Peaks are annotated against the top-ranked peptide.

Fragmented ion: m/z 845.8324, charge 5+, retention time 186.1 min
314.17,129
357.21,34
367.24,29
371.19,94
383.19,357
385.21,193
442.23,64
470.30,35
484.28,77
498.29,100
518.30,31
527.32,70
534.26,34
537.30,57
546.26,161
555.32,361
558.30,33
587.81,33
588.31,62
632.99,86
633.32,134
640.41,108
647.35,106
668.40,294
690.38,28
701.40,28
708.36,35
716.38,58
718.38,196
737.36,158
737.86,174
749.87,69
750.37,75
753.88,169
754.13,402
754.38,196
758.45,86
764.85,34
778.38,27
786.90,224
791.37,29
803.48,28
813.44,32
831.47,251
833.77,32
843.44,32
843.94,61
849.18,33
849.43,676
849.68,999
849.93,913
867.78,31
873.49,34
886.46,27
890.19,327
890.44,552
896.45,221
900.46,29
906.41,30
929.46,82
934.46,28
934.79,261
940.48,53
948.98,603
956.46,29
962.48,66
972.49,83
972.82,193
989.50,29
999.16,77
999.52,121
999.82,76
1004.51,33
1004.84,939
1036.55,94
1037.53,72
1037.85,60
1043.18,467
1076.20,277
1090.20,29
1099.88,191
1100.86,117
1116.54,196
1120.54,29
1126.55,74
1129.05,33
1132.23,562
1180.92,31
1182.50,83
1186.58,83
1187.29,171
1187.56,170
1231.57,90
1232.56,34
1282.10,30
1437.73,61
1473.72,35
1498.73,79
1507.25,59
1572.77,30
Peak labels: 314.17 int IAE, 357.21 y3-H2O, 371.19 int AELG, 383.19 int PAVD, 385.21 b4, 470.30 a5, 498.29 b5, 527.32 a6, 537.30 b6-H2O, 555.32 b6, 632.99 y17+++, 633.32 y17+++ 13C, 640.41 a7, 668.40 b7, 737.36 y13++, 737.86 y13++ 13C, 758.45 y7, 778.38 y14-NH3++, 786.90 y14++, 831.47 b8, 843.44 y15++, 843.94 y15++ 13C, 873.49 y8, 896.45 y24+++, 900.46 y16++, 934.79 y25+++, 948.98 y17++, 972.49 y26+++, 972.82 y26+++ 13C, 1004.84 y27+++, 1036.55 y9, 1043.18 y28+++, 1076.20 y29+++, 1099.88 y30+++, 1132.23 y31+++, 1186.58 y32+++, 1473.72 y13, 1572.77 y14
Ranking:
* AIAELGIYPAVDPLDSTSRIMDPNIVGNEHYDVARGVQ[Deamidated]K, probability 0.90
Modified residues: deamidation on Q38
Formula: C185H294N50O61S
Precursor mass error: +2.2 ppm
Share of listed intensity explained: 48%
Bond coverage: 20 of 38
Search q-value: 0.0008
Protein match: ATP synthase F(1) complex catalytic subunit beta, mitochondrial (Atp5f1b, P56480)
Observed mass: 4224.126 Da

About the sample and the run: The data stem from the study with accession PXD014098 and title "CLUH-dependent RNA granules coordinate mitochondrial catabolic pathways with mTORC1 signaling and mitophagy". The sample was taken from Mus musculus. Experimental condition: material: primary hepatocytes; genotype: liver-specific Cluh knockout. The protein sample was treated with trypsin for digestion. These are HCD spectra acquired on Q Exactive.